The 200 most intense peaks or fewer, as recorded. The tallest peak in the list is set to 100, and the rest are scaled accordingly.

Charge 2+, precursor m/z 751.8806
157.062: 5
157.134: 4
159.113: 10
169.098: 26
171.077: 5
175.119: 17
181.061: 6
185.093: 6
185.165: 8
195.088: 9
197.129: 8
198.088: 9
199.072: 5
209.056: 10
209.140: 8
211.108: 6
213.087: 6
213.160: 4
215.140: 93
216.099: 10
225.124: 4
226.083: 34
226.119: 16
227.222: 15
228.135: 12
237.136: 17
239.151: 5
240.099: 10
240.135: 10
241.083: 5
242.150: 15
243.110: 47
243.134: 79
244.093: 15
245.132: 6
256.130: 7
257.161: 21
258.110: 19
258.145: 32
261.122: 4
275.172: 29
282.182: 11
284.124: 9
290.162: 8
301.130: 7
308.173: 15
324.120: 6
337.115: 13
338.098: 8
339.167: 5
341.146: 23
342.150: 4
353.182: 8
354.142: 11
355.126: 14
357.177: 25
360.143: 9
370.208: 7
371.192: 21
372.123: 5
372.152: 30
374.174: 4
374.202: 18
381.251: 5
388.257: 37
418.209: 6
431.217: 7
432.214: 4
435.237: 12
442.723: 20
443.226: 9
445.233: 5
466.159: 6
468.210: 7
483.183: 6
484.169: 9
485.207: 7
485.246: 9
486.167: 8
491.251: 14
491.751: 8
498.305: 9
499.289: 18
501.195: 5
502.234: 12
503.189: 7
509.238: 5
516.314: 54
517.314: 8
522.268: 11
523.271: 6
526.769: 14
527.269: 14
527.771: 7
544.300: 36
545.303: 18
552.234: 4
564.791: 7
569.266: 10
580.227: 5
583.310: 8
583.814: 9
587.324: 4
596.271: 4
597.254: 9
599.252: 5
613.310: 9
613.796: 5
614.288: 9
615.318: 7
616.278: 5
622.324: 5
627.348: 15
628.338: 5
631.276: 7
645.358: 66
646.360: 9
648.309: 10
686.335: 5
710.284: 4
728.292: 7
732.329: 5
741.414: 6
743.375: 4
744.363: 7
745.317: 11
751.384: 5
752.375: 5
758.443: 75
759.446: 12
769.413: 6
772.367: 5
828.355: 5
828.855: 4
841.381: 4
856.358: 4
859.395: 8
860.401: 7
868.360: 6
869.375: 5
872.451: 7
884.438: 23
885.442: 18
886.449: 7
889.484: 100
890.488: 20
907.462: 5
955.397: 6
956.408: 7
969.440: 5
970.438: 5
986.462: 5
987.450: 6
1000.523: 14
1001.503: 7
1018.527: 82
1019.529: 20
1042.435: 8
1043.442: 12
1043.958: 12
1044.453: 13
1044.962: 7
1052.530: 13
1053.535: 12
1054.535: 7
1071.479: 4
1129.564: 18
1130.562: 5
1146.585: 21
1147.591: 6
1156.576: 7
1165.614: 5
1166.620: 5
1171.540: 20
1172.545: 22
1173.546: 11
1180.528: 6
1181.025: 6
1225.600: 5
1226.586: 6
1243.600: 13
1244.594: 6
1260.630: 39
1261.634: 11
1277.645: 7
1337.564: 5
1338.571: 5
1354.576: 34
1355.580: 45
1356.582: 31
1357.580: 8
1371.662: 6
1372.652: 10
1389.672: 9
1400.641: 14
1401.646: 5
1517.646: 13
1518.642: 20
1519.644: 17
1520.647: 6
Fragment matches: y2 at 275.172, y3 at 388.257, y4 at 516.314, y5 at 645.358, y6 at 758.443, y7 at 889.484, y8 at 1018.527, y9 at 1146.585, y10 at 1260.630, y11 at 1389.672, b2 at 243.134, b3 at 357.177, b6 at 745.317, b8 at 987.450, y2-H2O at 257.161, y2-NH3 at 258.145, y4-H2O at 498.305, y4-NH3 at 499.289, y5-H2O at 627.348, y6-NH3 at 741.414, y7-NH3 at 872.451, y8-H2O at 1000.523, y8-NH3 at 1001.503, y9-NH3 at 1129.564, y9-H2O 2+ at 564.791, y10-NH3 at 1243.600, y11-H2O at 1371.662, y11-NH3 at 1372.652, y11-H2O 2+ at 686.335, b2-H2O at 225.124, b3-H2O at 339.167, b4-NH3 at 468.210, b5-H2O at 596.271, b5-NH3 at 597.254, b6-NH3 at 728.292, b7-NH3 at 841.381, b8-H2O at 969.440, a2 at 215.140, p-NH3 2+ at 743.375, int EN-CO at 216.099, int EN-H2O at 226.083, int QE-H2O at 240.099, int QL at 242.150, int NQ at 243.110, int EN at 244.093, int ML at 245.132, int QE at 258.110, int LEQ-H2O at 353.182, int ENQ-H2O at 354.142, int QLQ at 370.208, int LEQ at 371.192, int ENQ at 372.152, int EML at 374.174, int ENQE at 501.195, int QEML at 502.234, y4 13C at 517.314, y5 13C at 646.360, y6 13C at 759.446, y7 13C at 890.488, b8-H2O 13C at 970.438, y8 13C at 1019.529, y9-NH3 13C at 1130.562, y9 13C at 1147.591, y10-NH3 13C at 1244.594, y10 13C at 1261.634
Sequences that fit:
1) LENQEMLEQLQK	99%
PTMs: none; Monoisotopic mass: 1501.7446 Da; Mass error: +1.3 ppm; Protein's organism: Danio rerio; Observed mass: 1501.747 Da; Order taken from the database: Q11-K12

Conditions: The sample derives from Danio rerio. Cleaved with trypsin. The data were collected using HCD fragmentation.